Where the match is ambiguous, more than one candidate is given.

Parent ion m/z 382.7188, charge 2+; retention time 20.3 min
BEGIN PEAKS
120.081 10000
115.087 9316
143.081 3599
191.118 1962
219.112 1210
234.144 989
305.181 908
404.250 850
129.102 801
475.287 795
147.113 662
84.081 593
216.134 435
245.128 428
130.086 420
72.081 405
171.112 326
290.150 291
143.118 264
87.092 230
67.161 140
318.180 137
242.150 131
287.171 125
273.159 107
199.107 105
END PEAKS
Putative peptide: AAFAVASK [0.99]
Modified residues: none
Formula: C35H57N9O10
Calculated monoisotopic mass: 763.4228 Da
Precursor error: +0.3 ppm
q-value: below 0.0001
Species: Priestia megaterium
Neutral mass: 763.423 Da
Order not shown by the fragments: none
Ions assigned:
147.113: y1
234.144: y2
305.181: y3
404.250: y4
475.287: y5
143.081: b2
290.150: b3
129.102: y1-H2O
130.086: y1-NH3
216.134: y2-H2O
287.171: y3-H2O
115.087: a2
143.118: internal-AV-CO
171.112: internal-AV
191.118: internal-AF-CO
219.112: internal-AF
242.150: internal-AVA
318.180: internal-FAV
72.081: imm V
84.081: imm K-NH3
120.081: imm F

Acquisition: The sample under study is from Priestia megaterium NBRC 15308 = ATCC 14581. Conditions of this sample: strain: NBRC 15308 (ATCC 14581). The sample was digested using trypsin. Run on Q Exactive.